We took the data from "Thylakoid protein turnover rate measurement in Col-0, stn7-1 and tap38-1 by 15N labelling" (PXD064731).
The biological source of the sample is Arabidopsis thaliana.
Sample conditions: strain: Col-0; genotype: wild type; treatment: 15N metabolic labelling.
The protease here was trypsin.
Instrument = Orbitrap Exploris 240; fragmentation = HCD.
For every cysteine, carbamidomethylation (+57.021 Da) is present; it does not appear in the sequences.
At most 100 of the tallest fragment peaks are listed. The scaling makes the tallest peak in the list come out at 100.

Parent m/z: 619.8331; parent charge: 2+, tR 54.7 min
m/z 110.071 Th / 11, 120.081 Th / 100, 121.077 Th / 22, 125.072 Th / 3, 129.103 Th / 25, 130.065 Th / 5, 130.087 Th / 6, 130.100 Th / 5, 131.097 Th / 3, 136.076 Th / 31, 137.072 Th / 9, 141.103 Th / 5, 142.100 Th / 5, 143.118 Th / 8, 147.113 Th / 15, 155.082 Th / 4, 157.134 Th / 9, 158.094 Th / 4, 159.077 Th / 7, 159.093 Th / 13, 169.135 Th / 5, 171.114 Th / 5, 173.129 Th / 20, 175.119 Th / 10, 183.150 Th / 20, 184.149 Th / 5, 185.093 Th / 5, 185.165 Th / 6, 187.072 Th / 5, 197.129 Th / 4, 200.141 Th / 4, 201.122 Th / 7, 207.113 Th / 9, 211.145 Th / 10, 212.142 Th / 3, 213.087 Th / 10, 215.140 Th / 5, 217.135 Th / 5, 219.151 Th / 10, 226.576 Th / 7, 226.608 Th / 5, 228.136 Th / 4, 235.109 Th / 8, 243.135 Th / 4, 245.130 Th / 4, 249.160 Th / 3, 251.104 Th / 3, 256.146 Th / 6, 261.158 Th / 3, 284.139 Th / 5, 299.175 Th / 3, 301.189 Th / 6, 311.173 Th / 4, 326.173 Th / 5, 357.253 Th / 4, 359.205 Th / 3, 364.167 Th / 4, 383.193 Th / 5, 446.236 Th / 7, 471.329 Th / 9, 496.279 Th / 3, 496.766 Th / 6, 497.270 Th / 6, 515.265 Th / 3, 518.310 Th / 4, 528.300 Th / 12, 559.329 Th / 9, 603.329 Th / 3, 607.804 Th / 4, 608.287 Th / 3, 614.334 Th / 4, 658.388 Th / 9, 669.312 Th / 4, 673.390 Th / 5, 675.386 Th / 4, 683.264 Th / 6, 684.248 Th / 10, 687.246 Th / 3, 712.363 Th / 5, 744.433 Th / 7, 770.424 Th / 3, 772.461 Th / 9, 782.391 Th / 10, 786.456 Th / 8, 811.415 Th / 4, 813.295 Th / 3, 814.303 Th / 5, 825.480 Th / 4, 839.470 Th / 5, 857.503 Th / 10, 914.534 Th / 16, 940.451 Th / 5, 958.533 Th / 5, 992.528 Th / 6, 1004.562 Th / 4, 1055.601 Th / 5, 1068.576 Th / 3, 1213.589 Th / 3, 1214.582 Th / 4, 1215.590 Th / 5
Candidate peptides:
1. FSFAQVLSPSR: 0.95
Chemical formula: C57H87N15O16
Error: +4.9 ppm
Bonds covered: 7 of 10
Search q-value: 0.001
Residues whose order the peaks leave open: F1-S2, F3-A4, P9-S10
Fragment annotation: 120.081 -> imm. F, 158.094 -> y1-NH3, 175.119 -> y1, 207.113 -> a2, 235.109 -> b2, 299.175 -> int(AQV), 359.205 -> y3, 364.167 -> b3-H2O, 446.236 -> y4, 559.329 -> y5, 658.388 -> y6, 786.456 -> y7, 839.470 -> y8-H2O, 1004.562 -> y9